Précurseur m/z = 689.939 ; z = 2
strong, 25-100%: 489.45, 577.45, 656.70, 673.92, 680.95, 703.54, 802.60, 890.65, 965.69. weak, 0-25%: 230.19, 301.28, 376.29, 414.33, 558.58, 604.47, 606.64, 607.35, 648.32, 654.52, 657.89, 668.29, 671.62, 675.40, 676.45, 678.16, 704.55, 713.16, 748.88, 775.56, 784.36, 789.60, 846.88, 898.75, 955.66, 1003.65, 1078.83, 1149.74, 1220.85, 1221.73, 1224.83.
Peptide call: [TMT6plex]-ALYVVDLK[TMT6plex]
Reliability: almost certain
Modified residues: a TMT 6/10/11-plex tag on the N-terminus and a TMT 6/10/11-plex tag on K8
Chemical formula: C60[13C]8H113N11[15N]2O16
Termini: one end was not made by the enzyme
Peaks accounted for:
  301.28 b1
  376.29 y1
  414.33 b2
  489.45 y2
  577.45 b3
  604.47 y3
  676.45 b4
  680.95 p-H2O²⁺
  703.54 y4
  704.55 y4 iso1
  775.56 b5
  802.60 y5
  890.65 b6
  965.69 y6
  1003.65 b7
  1078.83 y7

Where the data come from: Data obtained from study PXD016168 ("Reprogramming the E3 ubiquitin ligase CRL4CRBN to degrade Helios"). The specimen is from Homo sapiens. Sample details: run type: fraction series; strain: Jurkat; material: cells; health: T-cell acute lymphoblastic leukemia cell line; time: 4 hours; tmt channels: vehicle (DMSO) x3, ALV1 1 µM, ALV2 1 µM; fraction: 20. The digest was prepared with trypsin. Instrument: Orbitrap Fusion Lumos; fragmentation: CID. Fragment m/z values are accurate only to about 0.5.